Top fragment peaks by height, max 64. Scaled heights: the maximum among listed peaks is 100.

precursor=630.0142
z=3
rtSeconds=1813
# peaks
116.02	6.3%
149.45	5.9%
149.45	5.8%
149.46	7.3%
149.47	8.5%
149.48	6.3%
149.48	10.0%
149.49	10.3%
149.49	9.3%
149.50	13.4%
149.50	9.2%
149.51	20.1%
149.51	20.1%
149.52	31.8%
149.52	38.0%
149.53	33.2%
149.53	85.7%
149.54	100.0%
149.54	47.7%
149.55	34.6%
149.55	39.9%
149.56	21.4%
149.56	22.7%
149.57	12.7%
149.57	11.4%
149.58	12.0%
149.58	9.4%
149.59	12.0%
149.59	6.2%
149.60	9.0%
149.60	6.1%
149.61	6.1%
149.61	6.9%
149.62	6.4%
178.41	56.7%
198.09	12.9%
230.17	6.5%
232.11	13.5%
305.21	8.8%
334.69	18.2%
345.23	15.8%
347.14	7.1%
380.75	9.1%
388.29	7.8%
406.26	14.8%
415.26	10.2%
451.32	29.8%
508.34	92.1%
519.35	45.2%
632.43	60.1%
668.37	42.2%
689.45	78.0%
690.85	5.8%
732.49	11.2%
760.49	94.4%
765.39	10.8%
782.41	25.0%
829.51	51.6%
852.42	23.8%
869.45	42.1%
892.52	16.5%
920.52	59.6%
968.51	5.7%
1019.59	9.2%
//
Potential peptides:
1. [TMTpro]-TLLGAC[Carbamidomethyl]VSNC[Carbamidomethyl]GK[TMTpro] (prob. 99%)
PTMs: a TMTpro tag on the N-terminus, carbamidomethylation on C6, carbamidomethylation on C10 and a TMTpro tag on K12
Bond coverage: 11 of 11
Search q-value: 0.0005
From protein: Signal transducing adapter molecule 1 (STAM, Q92783)
Residues: 67-78
Organism: Homo sapiens
Observed mass: 1887.021 Da
Termini: one end was not made by the enzyme
Order not shown by the fragments: none
Ions assigned:
| m/z | ion |
|---|---|
| 305.21 | whole tag |
| 334.69 | y3^2 |
| 347.14 | internal C[Carbamidomethyl]VS |
| 406.26 | b1 |
| 451.32 | y1 |
| 508.34 | y2 |
| 519.35 | b2 |
| 632.43 | b3 |
| 668.37 | y3 |
| 689.45 | b4 |
| 732.49 | a5 |
| 760.49 | b5 |
| 765.39 | y4-17 |
| 782.41 | y4 |
| 852.42 | y5-17 |
| 869.45 | y5 |
| 892.52 | a6 |
| 920.52 | b6 |
| 968.51 | y6 |
| 1019.59 | b7 |

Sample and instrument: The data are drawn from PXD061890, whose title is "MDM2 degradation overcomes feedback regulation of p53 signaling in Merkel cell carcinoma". The sample was obtained from Homo sapiens. For digestion, trypsin was used. Instrument: Orbitrap Fusion Lumos (fragmentation by HCD).